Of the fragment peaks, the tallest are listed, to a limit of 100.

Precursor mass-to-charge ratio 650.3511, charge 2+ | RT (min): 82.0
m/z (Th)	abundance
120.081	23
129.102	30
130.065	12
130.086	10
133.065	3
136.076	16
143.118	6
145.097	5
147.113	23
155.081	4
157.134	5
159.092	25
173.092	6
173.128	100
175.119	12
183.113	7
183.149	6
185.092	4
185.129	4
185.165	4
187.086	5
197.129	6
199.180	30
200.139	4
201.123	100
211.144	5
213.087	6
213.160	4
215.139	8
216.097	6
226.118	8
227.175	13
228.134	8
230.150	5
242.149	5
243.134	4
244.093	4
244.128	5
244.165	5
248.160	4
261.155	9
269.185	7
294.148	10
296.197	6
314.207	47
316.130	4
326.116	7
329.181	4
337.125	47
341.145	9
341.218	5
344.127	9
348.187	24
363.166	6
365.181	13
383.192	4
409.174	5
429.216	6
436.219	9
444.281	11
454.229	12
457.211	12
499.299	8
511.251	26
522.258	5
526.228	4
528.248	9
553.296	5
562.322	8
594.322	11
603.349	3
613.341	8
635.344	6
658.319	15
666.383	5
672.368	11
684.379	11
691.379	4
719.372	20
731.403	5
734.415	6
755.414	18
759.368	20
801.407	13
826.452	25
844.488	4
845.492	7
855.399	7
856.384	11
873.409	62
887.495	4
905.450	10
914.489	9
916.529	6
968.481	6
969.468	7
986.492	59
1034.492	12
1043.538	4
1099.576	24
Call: SLIINTFYSNK - near certain
Chemical formula: C60H94N14O18; Mass error: +0.5 ppm; Explained intensity: 56%; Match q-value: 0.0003; Residues the ladder does not order: S1-L2
Annotated peaks: 201.123: b2 | 173.128: a2 | 873.409: y7 | 986.492: y8 | 314.207: b3 | 199.180: internal LI-CO | 129.102: y1-H2O | 511.251: y4 | 348.187: y3 | 1099.576: y9 | 147.113: y1 | 120.081: immonium F | 759.368: y6 | 136.076: immonium Y | 658.319: y5 | 227.175: internal LI | 856.384: y7-NH3 | 130.086: y1-NH3 | 261.155: y2 | 228.134: internal IN | 855.399: y7-H2O | 969.468: y8-NH3 | 183.113: b2-H2O | 296.197: b3-H2O | 968.481: y8-H2O | 363.166: internal NTF | 216.097: internal NT | 244.128: y2-NH3 | 341.218: internal IIN | 200.139: internal IN-CO | 329.181: internal INT | 526.228: internal NTFY

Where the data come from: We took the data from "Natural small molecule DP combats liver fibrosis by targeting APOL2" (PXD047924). The sample comes from Homo sapiens. Proteolysis: trypsin. Setup: Q Exactive, HCD.